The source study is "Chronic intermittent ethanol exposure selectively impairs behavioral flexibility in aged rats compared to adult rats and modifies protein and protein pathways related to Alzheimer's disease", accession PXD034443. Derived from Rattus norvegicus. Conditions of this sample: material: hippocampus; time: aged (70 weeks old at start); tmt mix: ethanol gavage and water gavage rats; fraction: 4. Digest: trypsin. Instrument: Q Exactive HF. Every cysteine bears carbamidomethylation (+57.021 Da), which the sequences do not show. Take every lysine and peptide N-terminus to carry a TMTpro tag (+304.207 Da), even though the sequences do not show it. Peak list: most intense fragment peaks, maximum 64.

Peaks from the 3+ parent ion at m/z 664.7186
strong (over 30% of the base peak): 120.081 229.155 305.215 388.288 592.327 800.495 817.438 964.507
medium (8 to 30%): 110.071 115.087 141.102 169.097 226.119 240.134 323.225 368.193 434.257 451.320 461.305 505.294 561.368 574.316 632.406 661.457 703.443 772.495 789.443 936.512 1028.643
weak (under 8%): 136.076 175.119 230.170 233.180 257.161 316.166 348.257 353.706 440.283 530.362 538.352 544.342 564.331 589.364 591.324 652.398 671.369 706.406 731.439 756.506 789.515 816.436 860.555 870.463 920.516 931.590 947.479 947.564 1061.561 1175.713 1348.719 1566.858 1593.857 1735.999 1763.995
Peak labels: 120.081: immonium F, 141.102: int(PA-CO), 169.097: int(PA), 226.119: int(PQ), 229.155: y2, 240.134: int(PAA), 305.215: tag ion, 316.166: int(FPA), 368.193: int(PAAQ), 434.257: b1, 505.294: b2, 530.362: int(KP), 561.368: int(QK), 564.331: a3, 574.316: b3-H2O, 592.327: b3, 632.406: int(AQK), 661.457: y3, 671.369: b4-H2O, 703.443: int(AAQK), 772.495: y4-NH3, 789.443: a5, 789.515: y4, 800.495: int(PAAQK), 817.438: b5, 860.555: y5, 931.590: y6, 936.512: a6, 947.479: b6-NH3, 964.507: b6, 1028.643: y7, 1061.561: b7, 1175.713: y8, 1735.999: a11, 1763.995: b11
Putative peptide: EASPQFPAAQKPL, probability 99%
Precursor mass error: +0.1 ppm
Matched intensity: 78%
Backbone bonds with an ion: 10 of 12
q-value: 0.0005
Observed mass: 1991.134 Da
Termini: one end was not made by the enzyme
Residues whose order the peaks leave open: P4-Q5, P12-L13